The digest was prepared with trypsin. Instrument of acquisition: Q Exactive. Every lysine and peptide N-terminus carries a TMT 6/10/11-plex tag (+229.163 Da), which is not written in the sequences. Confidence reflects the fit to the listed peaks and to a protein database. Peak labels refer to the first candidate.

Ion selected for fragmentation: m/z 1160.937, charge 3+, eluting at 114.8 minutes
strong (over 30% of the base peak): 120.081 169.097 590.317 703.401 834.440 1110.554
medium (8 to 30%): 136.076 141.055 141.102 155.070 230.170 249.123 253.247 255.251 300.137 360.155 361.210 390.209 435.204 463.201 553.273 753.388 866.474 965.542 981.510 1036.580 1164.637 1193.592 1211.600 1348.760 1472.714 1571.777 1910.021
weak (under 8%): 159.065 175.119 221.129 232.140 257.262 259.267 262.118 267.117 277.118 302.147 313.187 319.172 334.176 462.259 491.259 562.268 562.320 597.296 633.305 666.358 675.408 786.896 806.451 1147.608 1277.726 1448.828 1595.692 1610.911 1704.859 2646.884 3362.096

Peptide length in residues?
The peptide is 29 residues long.

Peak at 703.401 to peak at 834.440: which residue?
Difference 131.039, in line with methionine (M) (residue mass 131.040).

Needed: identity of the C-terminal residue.
Arginine, written R.

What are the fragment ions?
175.12 is y1 +R | 232.14 is y2 +G | 319.17 is y3 +S | 390.21 is y4 +A | 553.27 is y5 +Y | 666.36 is y6 +L | 753.39 is y7 +S | 866.47 is y8 +L | 965.54 is y9 +V | 1036.58 is y10 +A | 1164.64 is y11 +Q | 1277.73 is y12 +I | 1348.76 is y13 +A | 1910.02 is y18 | 361.21 is b1 +M | 462.26 is b2 +T | 590.32 is b3 +Q | 703.40 is b4 +I | 834.44 is b5 +M | 981.51 is b6 +F | 1110.55 is b7 +E | 1211.60 is b8 +T | 1472.71 is b10 +FN | 1571.78 is b11 +V | 302.15 is y3-NH3 | 1147.61 is y11-NH3 | 1193.59 is b8-H2O | 562.32 is a3 | 675.41 is a4 | 806.45 is a5 | 141.10 is int(PA-CO) | 169.10 is int(PA) | 221.13 is int(TF-CO) | 249.12 is int(TF) | 262.12 is int(FN) | 277.12 is int(FE) | 300.14 is int(PAM) | 313.19 is int(AIQ) | 334.18 is int(YVA) | 463.20 is int(PAMY) | 562.27 is int(PAMYV) | 633.31 is int(PAMYVA) | 120.08 is imm F | 136.08 is imm Y | 230.17 is tag ion

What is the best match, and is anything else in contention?
MTQIMFETFNVPAMYVAIQAVLSLYASGR, 0.99

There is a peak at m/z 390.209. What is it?
m/z 390.209 is y4: the last 4 residues (ASGR), charge 1+.

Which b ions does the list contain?
b1, b2, b3, b4, b5, b6, b7, b8, b10 and b11.